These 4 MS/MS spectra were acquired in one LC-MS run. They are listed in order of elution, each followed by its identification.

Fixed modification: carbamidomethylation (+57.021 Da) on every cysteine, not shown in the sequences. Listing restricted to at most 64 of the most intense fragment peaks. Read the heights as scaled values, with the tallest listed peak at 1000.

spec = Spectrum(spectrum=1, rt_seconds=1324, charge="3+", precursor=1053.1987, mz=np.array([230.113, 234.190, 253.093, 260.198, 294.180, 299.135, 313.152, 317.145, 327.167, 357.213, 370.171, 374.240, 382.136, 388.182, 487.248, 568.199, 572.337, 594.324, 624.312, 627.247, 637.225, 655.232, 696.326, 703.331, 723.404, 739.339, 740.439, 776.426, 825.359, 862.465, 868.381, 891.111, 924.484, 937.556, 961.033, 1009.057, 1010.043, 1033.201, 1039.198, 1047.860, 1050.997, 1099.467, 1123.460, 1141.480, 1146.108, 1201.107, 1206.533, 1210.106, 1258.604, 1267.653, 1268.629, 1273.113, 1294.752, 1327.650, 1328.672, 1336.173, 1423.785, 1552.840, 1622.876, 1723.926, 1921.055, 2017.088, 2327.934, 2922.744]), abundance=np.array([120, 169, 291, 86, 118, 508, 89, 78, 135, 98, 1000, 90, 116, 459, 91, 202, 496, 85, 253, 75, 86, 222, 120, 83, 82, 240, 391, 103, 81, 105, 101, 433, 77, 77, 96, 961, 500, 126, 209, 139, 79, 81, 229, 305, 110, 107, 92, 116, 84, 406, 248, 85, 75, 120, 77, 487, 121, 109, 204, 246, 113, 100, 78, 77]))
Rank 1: (carb)-SVSAVHDEGESPPVTAQETTRPVPAPTNLK
Estimated confidence: 99%
Elemental formula: C134H217N39O49 | Cleavages seen: 17 of 29 | Neutral mass: 3156.574 Da | Residues the ladder does not order: S1-V2, G9-S11, P12-V14, T19-V23, P24-A25, P26-T27, L29-K30
Marked peaks: 230.11 [b(2)], 253.09 [internal HD], 260.20 [y(2)], 294.18 [internal PPV], 299.14 [b(3)-H2O], 313.15 [internal PTN], 317.15 [b(3)], 357.21 [y(3)-NH3], 370.17 [b(7)²⁺], 374.24 [y(3)], 382.14 [internal HDE], 388.18 [b(4)], 487.25 [b(5)], 572.34 [y(5)], 594.32 [internal PPVTAQ], 624.31 [b(6)], 723.40 [y(7)-NH3], 739.34 [b(7)], 740.44 [y(7)], 776.43 [y(14)²⁺], 862.47 [y(16)²⁺], 868.38 [b(8)], 1009.06 [y(19)²⁺], 1123.46 [b(11)-H2O], 1141.48 [b(11)], 1201.11 [y(23)-H2O²⁺], 1210.11 [y(23)²⁺], 1267.65 [y(24)²⁺], 1294.75 [y(12)], 1327.65 [y(25)-NH3²⁺], 1336.17 [y(25)²⁺], 1423.79 [y(13)], 1622.88 [y(15)], 1723.93 [y(16)], 2017.09 [y(19)]

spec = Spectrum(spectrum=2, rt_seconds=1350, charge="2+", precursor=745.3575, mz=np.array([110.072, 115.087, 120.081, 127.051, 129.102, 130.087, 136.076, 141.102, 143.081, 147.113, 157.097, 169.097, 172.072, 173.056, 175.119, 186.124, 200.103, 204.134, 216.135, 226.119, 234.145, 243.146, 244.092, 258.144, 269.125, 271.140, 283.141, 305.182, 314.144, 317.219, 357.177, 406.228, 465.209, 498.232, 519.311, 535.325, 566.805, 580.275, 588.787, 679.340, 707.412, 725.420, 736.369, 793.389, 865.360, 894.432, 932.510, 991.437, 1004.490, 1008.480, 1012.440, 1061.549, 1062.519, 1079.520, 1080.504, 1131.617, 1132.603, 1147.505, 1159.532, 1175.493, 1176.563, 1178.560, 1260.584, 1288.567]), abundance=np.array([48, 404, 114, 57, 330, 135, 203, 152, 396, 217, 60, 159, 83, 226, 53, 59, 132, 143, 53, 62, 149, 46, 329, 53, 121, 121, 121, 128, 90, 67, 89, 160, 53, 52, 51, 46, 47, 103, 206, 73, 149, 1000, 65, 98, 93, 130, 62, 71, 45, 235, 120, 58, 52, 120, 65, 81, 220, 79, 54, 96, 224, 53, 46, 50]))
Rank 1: (carb)-VGNPANTNCLTASK
Estimated confidence: 99%
Elemental formula: C59H100N20O23S | Cleavages seen: 13 of 13 | Neutral mass: 1488.700 Da | Residues the ladder does not order: none
Marked peaks: 115.09 [a(1)], 129.10 [y(1)-H2O], 130.09 [y(1)-NH3], 143.08 [b(1)], 147.11 [y(1)], 200.10 [b(2)], 216.14 [y(2)-H2O], 234.15 [y(2)], 269.13 [internal GNP], 283.14 [internal NPA], 305.18 [y(3)], 314.14 [b(3)], 406.23 [y(4)], 465.21 [b(5)-NH3], 498.23 [internal PANTN], 519.31 [y(5)], 580.28 [y(11)-NH3²⁺], 588.79 [y(11)²⁺], 679.34 [y(6)], 793.39 [y(7)], 894.43 [y(8)], 991.44 [y(9)-NH3], 1008.48 [y(9)], 1079.52 [y(10)], 1159.53 [y(11)-NH3], 1176.56 [y(11)]

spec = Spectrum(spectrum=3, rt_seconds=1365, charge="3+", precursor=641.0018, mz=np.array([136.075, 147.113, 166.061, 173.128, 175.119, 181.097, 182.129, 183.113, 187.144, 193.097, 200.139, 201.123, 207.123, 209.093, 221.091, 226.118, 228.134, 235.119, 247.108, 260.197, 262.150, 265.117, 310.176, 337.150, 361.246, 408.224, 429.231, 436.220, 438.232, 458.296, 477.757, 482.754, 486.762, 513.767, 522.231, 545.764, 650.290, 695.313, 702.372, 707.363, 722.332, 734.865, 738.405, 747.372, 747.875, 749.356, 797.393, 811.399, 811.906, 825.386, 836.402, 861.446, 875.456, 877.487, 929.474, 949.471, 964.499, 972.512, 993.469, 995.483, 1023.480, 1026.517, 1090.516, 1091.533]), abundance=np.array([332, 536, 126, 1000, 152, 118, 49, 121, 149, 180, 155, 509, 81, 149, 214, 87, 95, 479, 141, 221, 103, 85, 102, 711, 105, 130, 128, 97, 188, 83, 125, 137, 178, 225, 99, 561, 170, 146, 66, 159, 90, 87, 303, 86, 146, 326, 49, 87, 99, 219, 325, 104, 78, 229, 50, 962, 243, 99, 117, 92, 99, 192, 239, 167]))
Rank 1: SLVQYSRDPHTEFTLK
Estimated confidence: 99%
Elemental formula: C86H133N23O27 | Cleavages seen: 9 of 15 | Neutral mass: 1919.984 Da | Residues the ladder does not order: S1-L2, Y5-D8, T11-F13
Marked peaks: 136.08 [immonium Y], 147.11 [y(1)], 173.13 [a(2)], 183.11 [b(2)-H2O], 201.12 [b(2)], 260.20 [y(2)], 310.18 [y(5)-H2O²⁺], 361.25 [y(3)], 429.23 [y(7)-H2O²⁺], 438.23 [y(7)²⁺], 477.76 [y(8)-H2O²⁺], 486.76 [y(8)²⁺], 522.23 [internal YSRD], 738.41 [y(6)], 747.37 [y(12)²⁺], 747.88 [y(12)²⁺ iso1], 811.40 [y(13)²⁺], 811.91 [y(13)²⁺ iso1], 875.46 [y(7)], 949.47 [b(8)], 972.51 [y(8)]

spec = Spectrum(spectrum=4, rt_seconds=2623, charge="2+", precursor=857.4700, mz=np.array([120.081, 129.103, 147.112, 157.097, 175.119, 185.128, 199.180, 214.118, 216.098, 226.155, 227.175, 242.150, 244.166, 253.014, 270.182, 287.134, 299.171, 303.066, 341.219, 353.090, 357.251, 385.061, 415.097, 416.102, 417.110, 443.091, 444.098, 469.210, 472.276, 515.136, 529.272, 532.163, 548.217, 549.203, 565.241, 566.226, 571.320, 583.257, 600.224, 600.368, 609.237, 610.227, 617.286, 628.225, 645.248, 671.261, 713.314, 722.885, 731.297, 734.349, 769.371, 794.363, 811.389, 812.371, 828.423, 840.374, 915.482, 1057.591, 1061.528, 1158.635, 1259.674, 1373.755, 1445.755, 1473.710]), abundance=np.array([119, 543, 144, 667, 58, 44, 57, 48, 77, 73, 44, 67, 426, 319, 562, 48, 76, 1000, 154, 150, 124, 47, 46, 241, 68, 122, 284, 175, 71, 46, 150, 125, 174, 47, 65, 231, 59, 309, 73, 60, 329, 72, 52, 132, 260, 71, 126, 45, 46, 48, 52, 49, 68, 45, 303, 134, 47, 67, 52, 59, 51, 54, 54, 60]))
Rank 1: (carb)-ILANTTNTELKDLPK
Estimated confidence: 99%
Elemental formula: C74H128N20O26 | Cleavages seen: 11 of 14 | Neutral mass: 1712.925 Da | Residues the ladder does not order: N7-L10
Marked peaks: 129.10 [a(1)], 147.11 [y(1)], 157.10 [b(1)], 226.16 [y(2)-H2O], 244.17 [y(2)], 270.18 [b(2)], 287.13 [internal ANT], 299.17 [internal LAN], 341.22 [b(3)], 357.25 [y(3)], 472.28 [y(4)], 600.37 [y(5)], 722.89 [y(13)²⁺], 1057.59 [y(9)], 1158.64 [y(10)], 1259.67 [y(11)]

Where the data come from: The sample was prepared from Homo sapiens. Experimental condition: material: lung tissue; clinical group: lung squamous cell carcinoma tumor; method: label-free LC-MS/MS, Q Exactive, basic reversed-phase fractionation; fraction: bRPLC fraction 07. Fragmentation = HCD.